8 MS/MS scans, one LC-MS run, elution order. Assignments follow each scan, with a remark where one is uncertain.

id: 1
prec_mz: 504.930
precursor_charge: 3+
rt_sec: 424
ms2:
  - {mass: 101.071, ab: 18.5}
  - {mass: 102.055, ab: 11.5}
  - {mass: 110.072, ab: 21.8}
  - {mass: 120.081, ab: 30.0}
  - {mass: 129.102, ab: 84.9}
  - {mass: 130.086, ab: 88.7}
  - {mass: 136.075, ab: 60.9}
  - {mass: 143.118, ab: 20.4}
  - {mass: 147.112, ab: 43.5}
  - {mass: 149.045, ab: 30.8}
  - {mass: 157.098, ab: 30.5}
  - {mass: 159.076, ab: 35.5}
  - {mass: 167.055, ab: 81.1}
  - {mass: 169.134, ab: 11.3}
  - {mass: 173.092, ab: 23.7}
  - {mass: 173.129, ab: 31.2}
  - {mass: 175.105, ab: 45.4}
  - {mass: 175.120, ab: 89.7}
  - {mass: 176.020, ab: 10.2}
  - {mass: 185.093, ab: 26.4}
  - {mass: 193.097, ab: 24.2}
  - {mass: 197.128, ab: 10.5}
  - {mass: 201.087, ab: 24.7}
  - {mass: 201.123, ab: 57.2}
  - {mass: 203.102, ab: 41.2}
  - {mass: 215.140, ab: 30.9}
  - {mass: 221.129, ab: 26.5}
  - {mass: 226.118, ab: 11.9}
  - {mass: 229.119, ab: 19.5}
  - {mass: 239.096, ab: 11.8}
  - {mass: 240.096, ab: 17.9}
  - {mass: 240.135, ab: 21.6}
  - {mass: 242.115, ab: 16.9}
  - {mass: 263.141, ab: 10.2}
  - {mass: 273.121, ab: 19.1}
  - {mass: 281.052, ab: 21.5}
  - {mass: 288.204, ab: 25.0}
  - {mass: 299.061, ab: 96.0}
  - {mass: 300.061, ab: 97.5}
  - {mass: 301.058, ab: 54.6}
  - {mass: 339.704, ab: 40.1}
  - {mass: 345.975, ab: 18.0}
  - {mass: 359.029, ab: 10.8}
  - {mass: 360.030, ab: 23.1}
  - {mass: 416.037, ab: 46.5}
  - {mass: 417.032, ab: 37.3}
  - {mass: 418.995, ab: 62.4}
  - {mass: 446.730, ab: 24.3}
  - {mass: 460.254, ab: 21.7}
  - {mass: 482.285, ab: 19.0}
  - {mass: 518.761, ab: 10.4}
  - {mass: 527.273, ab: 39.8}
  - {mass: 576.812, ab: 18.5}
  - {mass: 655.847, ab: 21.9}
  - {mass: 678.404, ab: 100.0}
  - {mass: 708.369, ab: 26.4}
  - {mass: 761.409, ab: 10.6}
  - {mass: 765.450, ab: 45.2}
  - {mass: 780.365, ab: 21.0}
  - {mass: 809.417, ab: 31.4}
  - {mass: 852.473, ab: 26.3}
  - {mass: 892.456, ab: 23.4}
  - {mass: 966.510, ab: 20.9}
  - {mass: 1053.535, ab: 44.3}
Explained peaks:
175.120,y1+ +R
288.204,y2+ +L
482.285,y3+ +H[+57.0215]
678.404,y5+ +PV
339.704,y5++
765.450,y6+ +S
852.473,y7+ +S
966.510,y8+ +N
1053.535,y9+ +S
527.273,y9++
576.812,y10++ +V
655.847,y12++ +GT
203.102,b2+ +TT
518.761,y9-NH3++
185.093,b2-H2O+
242.115,b3-H2O+
175.105,a2+
110.072,immonium H
Suggested sequence: TTGTVSNSSPVH[+57.0215]LR [0.90]
Modifications: carbamidomethylation on H12; Protein: Glutamate dehydrogenase 2 (glud2, Q54VI3); Location: 191-204; Observed mass: 1511.768 Da; Order taken from the database: G3-T4, P10-V11

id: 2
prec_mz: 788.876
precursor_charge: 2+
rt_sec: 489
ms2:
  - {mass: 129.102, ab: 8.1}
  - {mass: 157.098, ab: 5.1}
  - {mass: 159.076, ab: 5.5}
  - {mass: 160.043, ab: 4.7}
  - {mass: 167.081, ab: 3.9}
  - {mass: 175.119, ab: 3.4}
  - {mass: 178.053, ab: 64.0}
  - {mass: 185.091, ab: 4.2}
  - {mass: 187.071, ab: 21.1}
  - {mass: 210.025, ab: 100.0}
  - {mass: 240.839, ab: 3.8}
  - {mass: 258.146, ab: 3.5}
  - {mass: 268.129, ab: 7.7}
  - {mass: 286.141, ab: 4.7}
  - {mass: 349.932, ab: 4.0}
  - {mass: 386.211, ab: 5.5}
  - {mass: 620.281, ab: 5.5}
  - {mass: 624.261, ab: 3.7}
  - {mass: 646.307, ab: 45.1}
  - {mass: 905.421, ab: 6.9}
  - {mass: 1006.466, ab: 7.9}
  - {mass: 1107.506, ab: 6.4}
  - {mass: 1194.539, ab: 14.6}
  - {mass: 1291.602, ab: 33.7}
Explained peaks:
175.119,y1+ +R
386.211,y3+ +PN
905.421,y8+
1006.466,y9+ +T
1107.506,y10+ +T
1194.539,y11+ +S
1291.602,y12+ +P
646.307,y12++
187.071,b2+ +DA
286.141,b3+ +V
268.129,b3-H2O+
159.076,a2+
258.146,a3+
157.098,internal PS-CO
167.081,internal PS-H2O
185.091,internal PS
Suggested sequence: DAVPSTTTTTS[+27.9949]TPNR [0.30]; DAVPSTTT[+27.9949]TTSTPNR [0.15]; DAVPSTTTT[+27.9949]TSTPNR [0.15]; DAVPSTTTTT[+27.9949]STPNR [0.15]
The peaks do not settle the modification site.
Observed mass: 1575.737 Da

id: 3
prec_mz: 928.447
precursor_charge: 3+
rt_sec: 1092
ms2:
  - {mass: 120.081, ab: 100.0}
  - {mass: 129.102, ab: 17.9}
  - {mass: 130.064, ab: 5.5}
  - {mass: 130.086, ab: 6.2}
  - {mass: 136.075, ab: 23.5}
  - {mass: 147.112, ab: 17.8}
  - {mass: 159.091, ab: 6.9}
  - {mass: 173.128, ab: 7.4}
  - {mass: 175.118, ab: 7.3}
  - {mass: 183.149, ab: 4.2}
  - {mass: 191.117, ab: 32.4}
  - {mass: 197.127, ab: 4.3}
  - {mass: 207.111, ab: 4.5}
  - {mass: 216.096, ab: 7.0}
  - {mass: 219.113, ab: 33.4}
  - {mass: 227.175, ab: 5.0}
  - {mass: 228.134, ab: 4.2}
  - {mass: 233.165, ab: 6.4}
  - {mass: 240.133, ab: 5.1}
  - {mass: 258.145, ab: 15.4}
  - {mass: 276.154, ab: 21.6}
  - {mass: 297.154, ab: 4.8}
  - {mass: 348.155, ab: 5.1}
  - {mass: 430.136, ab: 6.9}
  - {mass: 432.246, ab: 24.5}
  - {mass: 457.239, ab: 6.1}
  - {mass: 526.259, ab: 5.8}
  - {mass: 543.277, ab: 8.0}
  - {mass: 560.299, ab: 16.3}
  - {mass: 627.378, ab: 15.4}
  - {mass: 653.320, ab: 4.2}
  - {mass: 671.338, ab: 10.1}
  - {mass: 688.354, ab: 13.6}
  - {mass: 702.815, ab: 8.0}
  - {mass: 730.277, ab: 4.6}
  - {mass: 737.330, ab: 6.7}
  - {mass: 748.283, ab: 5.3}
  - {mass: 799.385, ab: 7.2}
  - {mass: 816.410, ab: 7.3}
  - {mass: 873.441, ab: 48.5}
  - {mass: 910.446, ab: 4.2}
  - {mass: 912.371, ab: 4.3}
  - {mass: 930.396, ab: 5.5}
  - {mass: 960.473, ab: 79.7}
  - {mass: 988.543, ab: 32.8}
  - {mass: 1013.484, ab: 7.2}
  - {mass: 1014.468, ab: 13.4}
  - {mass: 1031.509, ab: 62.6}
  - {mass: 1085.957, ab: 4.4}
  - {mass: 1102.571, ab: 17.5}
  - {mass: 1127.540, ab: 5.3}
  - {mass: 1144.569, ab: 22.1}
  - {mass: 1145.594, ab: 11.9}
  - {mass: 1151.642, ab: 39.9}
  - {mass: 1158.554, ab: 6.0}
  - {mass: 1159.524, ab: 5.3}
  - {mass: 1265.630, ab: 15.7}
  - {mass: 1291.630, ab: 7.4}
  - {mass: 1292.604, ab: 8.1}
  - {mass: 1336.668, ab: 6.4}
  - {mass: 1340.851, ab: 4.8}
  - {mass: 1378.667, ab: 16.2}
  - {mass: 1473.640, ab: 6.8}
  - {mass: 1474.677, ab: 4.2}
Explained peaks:
147.112,y1+ +K
276.154,y2+ +E
432.246,y4+ +GV
560.299,y5+ +Q
688.354,y6+ +Q
816.410,y7+ +Q
873.441,y8+ +G
960.473,y9+ +S
1031.509,y10+ +A
219.113,b2+ +AF
348.155,b3+ +E
748.283,b8+
129.102,y1-H2O+
130.086,y1-NH3+
258.145,y2-H2O+
543.277,y5-NH3+
671.338,y6-NH3+
799.385,y7-NH3+
730.277,b8-H2O+
930.396,b10-H2O+
1473.640,b16-H2O+
191.117,a2+
216.096,internal TN
228.134,internal NL
120.081,immonium F
Suggested sequence: AFEGN[+0.9840]GGNSIGATNLSFLASGQQQGVEK as its M+1 isotope [0.65]; AFEGNGGN[+0.9840]SIGATNLSFLASGQQQGVEK as its M+1 isotope [0.25]
Protein: Protein CARMIL (carmil, Q95VZ3); Location: 661-688; Observed mass: 2782.319 Da (M+1 peak)

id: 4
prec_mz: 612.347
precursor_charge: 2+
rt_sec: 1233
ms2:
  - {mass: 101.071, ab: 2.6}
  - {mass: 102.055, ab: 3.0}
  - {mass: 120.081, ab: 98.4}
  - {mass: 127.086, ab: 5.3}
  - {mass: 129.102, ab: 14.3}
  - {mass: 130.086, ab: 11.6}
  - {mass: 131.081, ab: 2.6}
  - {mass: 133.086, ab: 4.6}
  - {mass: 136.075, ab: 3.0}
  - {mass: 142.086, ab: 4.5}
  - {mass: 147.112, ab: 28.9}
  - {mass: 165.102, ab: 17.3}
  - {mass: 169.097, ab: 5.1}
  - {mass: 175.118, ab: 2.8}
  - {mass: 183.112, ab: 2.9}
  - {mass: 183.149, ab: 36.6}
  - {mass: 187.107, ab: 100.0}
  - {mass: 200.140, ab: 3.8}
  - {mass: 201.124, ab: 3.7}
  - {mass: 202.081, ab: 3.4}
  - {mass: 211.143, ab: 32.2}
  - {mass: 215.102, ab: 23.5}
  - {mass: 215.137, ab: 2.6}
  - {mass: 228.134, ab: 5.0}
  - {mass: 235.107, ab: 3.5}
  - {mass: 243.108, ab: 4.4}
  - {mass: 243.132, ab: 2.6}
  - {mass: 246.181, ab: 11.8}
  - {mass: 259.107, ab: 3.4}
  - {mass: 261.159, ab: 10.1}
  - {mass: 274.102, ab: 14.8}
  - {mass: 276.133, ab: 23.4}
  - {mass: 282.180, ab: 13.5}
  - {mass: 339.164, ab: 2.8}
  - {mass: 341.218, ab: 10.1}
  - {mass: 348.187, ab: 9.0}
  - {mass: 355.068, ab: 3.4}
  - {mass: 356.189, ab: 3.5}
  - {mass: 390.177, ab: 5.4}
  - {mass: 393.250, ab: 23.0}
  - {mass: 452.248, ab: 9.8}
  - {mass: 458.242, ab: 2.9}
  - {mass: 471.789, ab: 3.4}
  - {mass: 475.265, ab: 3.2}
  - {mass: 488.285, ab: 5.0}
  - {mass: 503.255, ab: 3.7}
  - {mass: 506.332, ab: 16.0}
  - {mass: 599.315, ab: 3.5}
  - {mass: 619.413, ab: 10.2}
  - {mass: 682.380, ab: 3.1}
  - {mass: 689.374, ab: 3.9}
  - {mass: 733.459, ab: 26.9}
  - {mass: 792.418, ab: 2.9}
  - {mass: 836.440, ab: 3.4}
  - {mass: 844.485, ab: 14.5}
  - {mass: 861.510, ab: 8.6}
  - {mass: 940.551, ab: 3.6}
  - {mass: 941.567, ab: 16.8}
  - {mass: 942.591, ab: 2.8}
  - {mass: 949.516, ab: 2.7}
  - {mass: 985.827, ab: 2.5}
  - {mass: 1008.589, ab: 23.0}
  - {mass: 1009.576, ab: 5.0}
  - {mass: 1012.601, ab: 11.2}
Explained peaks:
147.112,y1+ +K
246.181,y2+ +V
393.250,y3+ +F
506.332,y4+ +L
619.413,y5+ +I
733.459,y6+ +N
861.510,y7+ +Q
1008.589,y8+ +F
215.102,b2+ +DV
129.102,y1-H2O+
130.086,y1-NH3+
844.485,y7-NH3+
187.107,a2+
200.140,internal NI-CO
228.134,internal NI
243.108,internal QN
261.159,internal LF
276.133,internal FQ
341.218,internal NIL
356.189,internal QNI
390.177,internal FQN
488.285,internal NILF
101.071,immonium Q
120.081,immonium F
Suggested sequence: DVFQNILFVK as its M+1 isotope [0.99]
Modifications: none; Protein: Eukaryotic translation initiation factor 4E family protein (DDB_G0270910, B0G0Z1); Location: 245-254; Observed mass: 1222.679 Da (M+1 peak); Order taken from the database: D1-V2

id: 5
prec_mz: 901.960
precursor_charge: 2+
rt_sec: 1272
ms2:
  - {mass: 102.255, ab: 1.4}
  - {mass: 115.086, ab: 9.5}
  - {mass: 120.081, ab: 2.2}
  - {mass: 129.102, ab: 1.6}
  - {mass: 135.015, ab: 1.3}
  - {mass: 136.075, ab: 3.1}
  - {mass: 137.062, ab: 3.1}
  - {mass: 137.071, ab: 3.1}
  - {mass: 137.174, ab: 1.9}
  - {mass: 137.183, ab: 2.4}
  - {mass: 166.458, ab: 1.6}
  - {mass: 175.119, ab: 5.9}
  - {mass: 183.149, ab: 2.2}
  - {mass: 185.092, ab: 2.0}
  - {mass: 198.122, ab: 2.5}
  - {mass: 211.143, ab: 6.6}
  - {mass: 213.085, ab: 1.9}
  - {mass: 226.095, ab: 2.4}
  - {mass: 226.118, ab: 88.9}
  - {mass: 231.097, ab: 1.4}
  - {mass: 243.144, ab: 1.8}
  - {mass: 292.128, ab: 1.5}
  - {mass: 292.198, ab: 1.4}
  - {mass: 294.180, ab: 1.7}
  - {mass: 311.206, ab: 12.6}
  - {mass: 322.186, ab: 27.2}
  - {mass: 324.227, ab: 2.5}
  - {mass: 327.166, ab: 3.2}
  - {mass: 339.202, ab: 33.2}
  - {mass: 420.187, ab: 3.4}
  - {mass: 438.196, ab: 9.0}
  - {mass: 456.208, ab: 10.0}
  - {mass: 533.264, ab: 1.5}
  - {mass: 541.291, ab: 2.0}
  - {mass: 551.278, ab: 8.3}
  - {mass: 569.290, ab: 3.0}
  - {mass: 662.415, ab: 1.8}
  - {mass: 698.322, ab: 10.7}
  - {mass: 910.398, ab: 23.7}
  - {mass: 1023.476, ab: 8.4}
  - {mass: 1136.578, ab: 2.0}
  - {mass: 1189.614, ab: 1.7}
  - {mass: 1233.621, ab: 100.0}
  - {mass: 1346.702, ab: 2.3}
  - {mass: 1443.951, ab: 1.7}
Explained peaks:
175.119,y1+ +R
322.186,y2+ +F
698.322,y5+ +NFD
910.398,y7+ +PD
1023.476,y8+ +L
1136.578,y9+ +I
1233.621,y10+ +P
1346.702,y11+ +I
231.097,b2+ +ET
456.208,b4+ +PQ
569.290,b5+ +I
420.187,y3-NH3+
213.085,b2-H2O+
438.196,b4-H2O+
551.278,b5-H2O+
183.149,internal IP-CO
198.122,internal PQ-CO
211.143,internal IP
226.118,internal PQ
324.227,internal IPI
327.166,internal TPQ
339.202,internal PQI
120.081,immonium F
Suggested sequence: ETPQIPILPDNFDFR as its M+1 isotope [0.99]
Modifications: none; Protein: ELMO domain-containing protein A (elmoA, Q54YW1); Location: 961-975; Observed mass: 1801.905 Da (M+1 peak); Order taken from the database: E1-T2, P3-Q4, P9-D10, N11-D13

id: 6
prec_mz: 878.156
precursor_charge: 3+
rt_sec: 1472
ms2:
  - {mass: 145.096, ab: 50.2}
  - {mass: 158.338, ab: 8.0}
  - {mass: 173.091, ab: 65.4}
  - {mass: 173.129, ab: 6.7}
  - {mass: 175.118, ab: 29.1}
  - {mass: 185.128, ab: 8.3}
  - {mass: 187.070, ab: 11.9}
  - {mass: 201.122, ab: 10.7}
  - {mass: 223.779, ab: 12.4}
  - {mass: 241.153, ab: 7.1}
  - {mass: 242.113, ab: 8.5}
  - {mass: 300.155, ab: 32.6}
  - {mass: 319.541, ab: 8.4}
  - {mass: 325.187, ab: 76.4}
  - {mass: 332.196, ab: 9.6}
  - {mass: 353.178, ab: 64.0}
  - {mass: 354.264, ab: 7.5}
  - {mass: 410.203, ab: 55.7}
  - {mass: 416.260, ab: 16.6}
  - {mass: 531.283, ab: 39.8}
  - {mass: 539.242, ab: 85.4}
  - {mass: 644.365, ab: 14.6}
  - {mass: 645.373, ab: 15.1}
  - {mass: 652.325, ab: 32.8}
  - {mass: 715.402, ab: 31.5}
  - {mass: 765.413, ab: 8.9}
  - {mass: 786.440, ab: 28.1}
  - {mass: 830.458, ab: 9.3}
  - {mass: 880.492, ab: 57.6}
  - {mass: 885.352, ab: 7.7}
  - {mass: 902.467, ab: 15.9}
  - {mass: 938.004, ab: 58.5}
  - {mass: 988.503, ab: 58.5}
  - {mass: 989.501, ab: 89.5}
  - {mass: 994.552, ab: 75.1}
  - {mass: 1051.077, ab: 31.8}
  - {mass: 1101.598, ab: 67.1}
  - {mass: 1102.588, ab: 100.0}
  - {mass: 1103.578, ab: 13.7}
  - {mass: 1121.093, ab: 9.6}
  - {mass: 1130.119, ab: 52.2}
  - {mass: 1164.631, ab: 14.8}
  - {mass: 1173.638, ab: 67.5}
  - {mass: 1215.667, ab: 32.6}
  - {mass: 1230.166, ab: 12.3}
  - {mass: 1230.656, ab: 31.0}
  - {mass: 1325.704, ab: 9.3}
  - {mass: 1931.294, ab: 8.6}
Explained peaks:
175.118,y1+ +R
880.492,y15++
938.004,y16++ +D
994.552,y17++ +L
1051.077,y18++ +L
1101.598,y19++ +T
1130.119,y20++ +G
1173.638,y21++ +S
1230.166,y22++ +L
173.091,b2+ +TA
531.283,b6+
644.365,b7+ +L
1102.588,b20++
1164.631,y21-H2O++
1325.704,b13-H2O+
145.096,a2+
173.129,internal LS-CO
185.128,internal AL
201.122,internal LS
645.373,b7+ isotope
Suggested sequence: TALSGTLLDTLQEVRPTIFFGVPR as its M+1 isotope [0.90]
Modifications: none; Protein: AMP-dependent synthetase/ligase domain-containing protein (DDB_G0270106, Q55CD5); Location: 364-387; Observed mass: 2631.446 Da (M+1 peak); Order taken from the database: T1-A2, T10-F20, G21-P23

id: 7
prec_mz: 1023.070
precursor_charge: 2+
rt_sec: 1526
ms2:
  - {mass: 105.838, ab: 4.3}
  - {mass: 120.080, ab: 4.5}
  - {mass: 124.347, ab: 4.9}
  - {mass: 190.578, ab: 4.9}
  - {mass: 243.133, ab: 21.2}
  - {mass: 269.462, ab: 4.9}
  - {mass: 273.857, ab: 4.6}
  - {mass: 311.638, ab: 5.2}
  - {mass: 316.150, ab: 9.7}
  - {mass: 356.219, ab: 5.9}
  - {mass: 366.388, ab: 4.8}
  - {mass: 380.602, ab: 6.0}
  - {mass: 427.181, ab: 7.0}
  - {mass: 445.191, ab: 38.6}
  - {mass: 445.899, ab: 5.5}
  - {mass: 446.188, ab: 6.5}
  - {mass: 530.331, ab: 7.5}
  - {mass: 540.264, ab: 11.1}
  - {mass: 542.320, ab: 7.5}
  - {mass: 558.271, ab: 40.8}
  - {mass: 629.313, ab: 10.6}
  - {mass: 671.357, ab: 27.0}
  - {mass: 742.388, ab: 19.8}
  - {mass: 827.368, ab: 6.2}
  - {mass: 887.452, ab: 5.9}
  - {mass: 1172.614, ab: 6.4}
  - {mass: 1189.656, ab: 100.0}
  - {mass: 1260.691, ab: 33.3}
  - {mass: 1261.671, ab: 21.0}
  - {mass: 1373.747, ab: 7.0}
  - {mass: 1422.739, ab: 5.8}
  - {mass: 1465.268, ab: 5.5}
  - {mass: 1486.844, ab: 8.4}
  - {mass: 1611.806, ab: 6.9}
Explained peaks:
530.331,y5+
1189.656,y11+
1260.691,y12+ +A
1486.844,y14+ +IL
316.150,b3+ +SDL
445.191,b4+ +E
558.271,b5+ +I
671.357,b6+ +I
1172.614,y11-NH3+
427.181,b4-H2O+
540.264,b5-H2O+
1611.806,b15-NH3+
243.133,internal LE
356.219,internal LEI
120.080,immonium F
Suggested sequence: SDLEIILAPLTNSFNIGVK as its M+1 isotope [0.90]
Modifications: none; Protein: Protein pianissimo A (piaA, O77203); Location: 256-274; Observed mass: 2044.125 Da (M+1 peak); Order taken from the database: S1-L3, P9-F14, N15-K19

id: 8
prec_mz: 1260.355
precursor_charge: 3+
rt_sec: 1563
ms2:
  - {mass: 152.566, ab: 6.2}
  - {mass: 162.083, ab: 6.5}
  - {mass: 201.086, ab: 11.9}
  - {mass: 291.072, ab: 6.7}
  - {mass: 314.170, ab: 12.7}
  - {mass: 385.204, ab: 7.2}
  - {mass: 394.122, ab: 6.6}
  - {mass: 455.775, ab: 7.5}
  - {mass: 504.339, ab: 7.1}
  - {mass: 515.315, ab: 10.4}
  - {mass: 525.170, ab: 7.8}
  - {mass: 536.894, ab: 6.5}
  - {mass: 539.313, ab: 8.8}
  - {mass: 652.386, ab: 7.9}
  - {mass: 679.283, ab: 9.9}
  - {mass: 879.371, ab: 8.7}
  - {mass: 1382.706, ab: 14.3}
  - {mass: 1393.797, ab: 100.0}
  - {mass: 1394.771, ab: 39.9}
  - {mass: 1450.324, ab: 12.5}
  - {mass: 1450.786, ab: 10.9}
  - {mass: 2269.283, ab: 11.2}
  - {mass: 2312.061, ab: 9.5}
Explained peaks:
515.315,y5+
1382.706,y14+
1393.797,y27++
1450.324,y28++ +I
201.086,b2+ +AE
314.170,b3+ +L
385.204,b4+ +A
879.371,b8+
394.122,internal DDY
539.313,internal PLTNI
Suggested sequence: AELATDDYIPLTNILEGIVILKPNPNASVTSPLASK as its M+1 isotope [0.60]
Observed mass: 3778.043 Da (M+1 peak)

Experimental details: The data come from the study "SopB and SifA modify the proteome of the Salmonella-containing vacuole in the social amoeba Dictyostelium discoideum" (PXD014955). Organisms in this study: Dictyostelium discoideum and Salmonella enterica subsp. enterica serovar Typhimurium str. 14028S. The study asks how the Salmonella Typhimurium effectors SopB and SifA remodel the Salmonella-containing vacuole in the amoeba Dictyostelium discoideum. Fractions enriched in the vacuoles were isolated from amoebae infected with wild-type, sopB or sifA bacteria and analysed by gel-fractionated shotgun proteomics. Sample conditions: fraction: gel slice 3. Proteolysis: trypsin. Note that the data were acquired on Q Exactive with HCD fragmentation.